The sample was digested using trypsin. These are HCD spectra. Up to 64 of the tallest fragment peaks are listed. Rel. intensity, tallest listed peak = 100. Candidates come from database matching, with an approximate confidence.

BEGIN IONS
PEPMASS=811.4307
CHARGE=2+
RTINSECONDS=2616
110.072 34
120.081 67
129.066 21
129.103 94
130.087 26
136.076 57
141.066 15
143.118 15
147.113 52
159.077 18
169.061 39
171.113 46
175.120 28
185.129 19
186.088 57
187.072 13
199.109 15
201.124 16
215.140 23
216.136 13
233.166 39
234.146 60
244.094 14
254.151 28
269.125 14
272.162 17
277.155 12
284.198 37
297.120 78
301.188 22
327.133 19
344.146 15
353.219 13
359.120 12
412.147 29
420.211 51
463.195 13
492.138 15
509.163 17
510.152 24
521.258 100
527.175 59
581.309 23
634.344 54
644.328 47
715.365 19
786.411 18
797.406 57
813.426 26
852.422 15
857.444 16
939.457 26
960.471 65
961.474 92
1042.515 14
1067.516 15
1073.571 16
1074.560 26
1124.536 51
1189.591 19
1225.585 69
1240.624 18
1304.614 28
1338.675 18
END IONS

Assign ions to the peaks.
1225.585 -> y13 | 120.081 -> F immonium | 1124.536 -> y12 | 171.113 -> b2 | 284.198 -> b3 | 175.120 -> y1 | 939.457 -> y9 | 1338.675 -> y14 | 852.422 -> y8 | 1067.516 -> y11 | 143.118 -> a2

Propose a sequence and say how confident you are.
{"VAIITGGASGFGESTVR": "confident, 99%"}

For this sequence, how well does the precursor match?
Theoretical m/z = 811.4308, thus error = -0.2 ppm.